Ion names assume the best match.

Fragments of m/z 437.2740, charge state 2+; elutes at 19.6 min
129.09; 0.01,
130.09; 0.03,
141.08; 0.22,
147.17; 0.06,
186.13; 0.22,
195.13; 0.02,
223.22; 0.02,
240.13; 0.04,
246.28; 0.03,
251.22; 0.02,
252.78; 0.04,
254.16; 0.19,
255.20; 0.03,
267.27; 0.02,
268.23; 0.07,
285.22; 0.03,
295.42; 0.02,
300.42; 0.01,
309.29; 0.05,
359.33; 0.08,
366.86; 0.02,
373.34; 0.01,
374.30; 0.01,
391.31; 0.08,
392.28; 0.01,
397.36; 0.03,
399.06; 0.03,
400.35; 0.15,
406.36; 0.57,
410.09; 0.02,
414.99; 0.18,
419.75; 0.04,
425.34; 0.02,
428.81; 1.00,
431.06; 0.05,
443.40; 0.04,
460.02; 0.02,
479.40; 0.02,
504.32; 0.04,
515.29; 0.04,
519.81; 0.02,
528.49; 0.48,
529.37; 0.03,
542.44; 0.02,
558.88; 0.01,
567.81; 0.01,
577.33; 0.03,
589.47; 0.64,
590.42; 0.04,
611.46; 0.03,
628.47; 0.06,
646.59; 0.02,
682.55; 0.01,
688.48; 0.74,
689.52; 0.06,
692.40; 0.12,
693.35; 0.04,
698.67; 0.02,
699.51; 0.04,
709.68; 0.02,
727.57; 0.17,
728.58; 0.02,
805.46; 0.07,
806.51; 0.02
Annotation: 147.17 [y1]; 246.28 [y2]; 359.33 [y3]; 589.47 [y5]; 688.48 [y6]; 285.22 [b2]; 515.29 [b4]; 628.47 [b5]; 727.57 [b6]; 130.09 [y1-NH3]; 267.27 [b2-H2O]; 268.23 [b2-NH3]; 611.46 [b5-NH3]; 699.51 [a6]; 590.42 [y5 13C]; 689.52 [y6 13C]; 728.58 [b6 13C]
Putative peptide: K(cam)VTELVK
Assignment confidence: possible
Alternative assignments: (cam)-KVTELVK, possible
Localization is not certain.
Observed mass: 872.533 Da

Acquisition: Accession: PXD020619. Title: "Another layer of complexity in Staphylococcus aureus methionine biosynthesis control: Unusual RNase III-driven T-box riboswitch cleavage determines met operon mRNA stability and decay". The sample under study is from Staphylococcus aureus subsp. aureus str. Newman. Conditions of this sample: strain: Newman; material: cells; medium: chemically defined medium without methionine; treatment: methionine addition after methionine deprivation; dose: 10 mM methionine; time: 60 min after methionine addition; method: Orbitrap Elite, label-free. Digest: trypsin. The data were collected using CID fragmentation. Fragment tolerance: 0.5 m/z.